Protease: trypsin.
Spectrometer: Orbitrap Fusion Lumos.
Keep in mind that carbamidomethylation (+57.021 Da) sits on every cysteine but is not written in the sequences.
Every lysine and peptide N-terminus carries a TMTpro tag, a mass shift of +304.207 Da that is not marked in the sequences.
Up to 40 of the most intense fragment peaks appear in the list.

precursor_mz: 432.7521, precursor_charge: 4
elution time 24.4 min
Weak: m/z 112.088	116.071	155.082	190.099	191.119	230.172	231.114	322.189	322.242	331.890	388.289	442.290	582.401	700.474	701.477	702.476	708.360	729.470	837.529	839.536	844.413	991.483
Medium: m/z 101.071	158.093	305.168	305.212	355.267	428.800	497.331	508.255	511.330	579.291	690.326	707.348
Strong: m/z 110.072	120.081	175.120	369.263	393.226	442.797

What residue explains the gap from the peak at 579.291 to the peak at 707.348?
The step is 128.057; glutamine (Q) has residue mass 128.059 and matches it.

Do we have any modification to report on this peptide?
No modification to report.

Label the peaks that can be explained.
175.120 y1
322.189 y2
393.226 y3
508.255 y4
579.291 y5
707.348 y6
844.413 y7
991.483 y8
369.263 b1(2+)
442.797 b2(2+)
511.330 b3(2+)
158.093 y1-NH3
690.326 y6-NH3
101.071 Imm-Q
110.072 Imm-H
112.088 Imm-R-NH3
120.081 Imm-F

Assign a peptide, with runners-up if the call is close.
KFHQADAFR
Confidence: secure, 99%

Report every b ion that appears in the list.
b1, b2 and b3.

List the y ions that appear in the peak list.
y1, y2, y3, y4, y5, y6, y7 and y8.

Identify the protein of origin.
Clavesin-1 (Clvs1, Q9D4C9), residues 84 to 92.